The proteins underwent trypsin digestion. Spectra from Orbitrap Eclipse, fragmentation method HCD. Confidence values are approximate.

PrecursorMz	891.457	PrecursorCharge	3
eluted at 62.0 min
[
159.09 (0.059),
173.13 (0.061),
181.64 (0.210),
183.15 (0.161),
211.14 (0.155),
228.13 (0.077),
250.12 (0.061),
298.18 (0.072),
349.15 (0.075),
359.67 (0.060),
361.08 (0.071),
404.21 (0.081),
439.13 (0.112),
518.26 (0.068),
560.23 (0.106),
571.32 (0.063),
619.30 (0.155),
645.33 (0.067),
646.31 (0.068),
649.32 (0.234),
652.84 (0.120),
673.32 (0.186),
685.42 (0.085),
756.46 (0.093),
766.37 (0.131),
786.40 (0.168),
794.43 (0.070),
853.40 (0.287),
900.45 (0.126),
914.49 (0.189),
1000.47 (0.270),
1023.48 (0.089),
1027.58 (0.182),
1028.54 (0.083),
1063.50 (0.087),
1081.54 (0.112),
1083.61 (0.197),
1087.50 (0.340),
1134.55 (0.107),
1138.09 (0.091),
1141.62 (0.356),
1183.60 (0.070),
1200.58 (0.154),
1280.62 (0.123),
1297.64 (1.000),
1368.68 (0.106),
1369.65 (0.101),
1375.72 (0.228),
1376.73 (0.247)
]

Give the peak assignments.
IP-CO internal: 183.15
IP internal: 211.14
IN internal: 228.13
PLS internal: 298.18
NYA internal: 349.15
y3+: 404.21
y4+: 518.26
PAFDE internal: 560.23
b10++: 571.32
y5+: 619.30
y11++: 649.32
b11++: 652.84
PAFDEL internal: 673.32
y6+: 766.37
y7+: 853.40
b8+: 914.49
y8+: 1000.47
b9+: 1027.58
y9+: 1087.50
b10+: 1141.62
y10+: 1200.58
y11-NH3+: 1280.62
y11+: 1297.64
y12+: 1368.68
b12+: 1375.72
b12+ isotope: 1376.73

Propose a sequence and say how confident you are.
KIPAFDELINYAPLSFSFTNEQK
Estimated confidence: 0.99

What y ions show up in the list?
y3, y4, y5, y6, y7, y8, y9, y10, y11 and y12.